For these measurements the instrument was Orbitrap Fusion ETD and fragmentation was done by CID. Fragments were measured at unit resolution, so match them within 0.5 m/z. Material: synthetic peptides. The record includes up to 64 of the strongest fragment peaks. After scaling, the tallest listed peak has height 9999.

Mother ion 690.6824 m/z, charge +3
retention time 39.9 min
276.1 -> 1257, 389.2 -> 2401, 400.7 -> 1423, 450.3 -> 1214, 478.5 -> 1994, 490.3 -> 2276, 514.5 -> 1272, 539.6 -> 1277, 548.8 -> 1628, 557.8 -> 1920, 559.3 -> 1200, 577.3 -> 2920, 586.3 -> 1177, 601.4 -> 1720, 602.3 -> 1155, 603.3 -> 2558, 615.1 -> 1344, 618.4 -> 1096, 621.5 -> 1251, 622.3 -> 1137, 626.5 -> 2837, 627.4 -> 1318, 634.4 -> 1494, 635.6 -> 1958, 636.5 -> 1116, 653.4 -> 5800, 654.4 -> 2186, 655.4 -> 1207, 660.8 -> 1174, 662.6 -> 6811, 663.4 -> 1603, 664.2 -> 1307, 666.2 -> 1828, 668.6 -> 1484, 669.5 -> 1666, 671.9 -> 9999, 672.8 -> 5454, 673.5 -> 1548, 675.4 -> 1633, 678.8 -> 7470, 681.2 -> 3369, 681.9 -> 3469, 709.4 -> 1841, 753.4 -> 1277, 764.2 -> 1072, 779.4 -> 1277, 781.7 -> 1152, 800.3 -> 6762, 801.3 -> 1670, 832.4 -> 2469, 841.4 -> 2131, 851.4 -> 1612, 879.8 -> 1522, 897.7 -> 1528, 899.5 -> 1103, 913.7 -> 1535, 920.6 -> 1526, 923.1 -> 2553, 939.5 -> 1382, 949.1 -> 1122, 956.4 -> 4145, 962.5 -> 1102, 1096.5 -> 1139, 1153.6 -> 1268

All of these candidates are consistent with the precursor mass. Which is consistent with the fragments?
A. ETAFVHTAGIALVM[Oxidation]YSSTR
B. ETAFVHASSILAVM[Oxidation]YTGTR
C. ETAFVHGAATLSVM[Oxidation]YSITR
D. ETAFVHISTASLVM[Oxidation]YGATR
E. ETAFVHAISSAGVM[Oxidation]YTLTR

E (ETAFVHAISSAGVM[Oxidation]YTLTR).

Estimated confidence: 99%
Ion assignments:
- y2, 276.1
- y3, 389.2
- y4, 490.3
- y5, 653.4
- y6, 800.3
- y6²⁺, 400.7
- y7, 899.5
- y7²⁺, 450.3
- y9²⁺, 514.5
- y11²⁺, 601.4
- y17²⁺, 920.6
- b12²⁺, 586.3
- b14²⁺, 709.4
- b8-H2O, 851.4
- b12-H2O²⁺, 577.3
- b16-H2O²⁺, 832.4
- b11-H2O²⁺ or y10-H2O²⁺, 548.8
- y10²⁺ or b11²⁺, 557.8
- b16²⁺ or a8, 841.4
- y8 or b9, 956.4
- b11-H2O or y10-H2O, 1096.5
- y5 isotope, 654.4
- y6 isotope, 801.3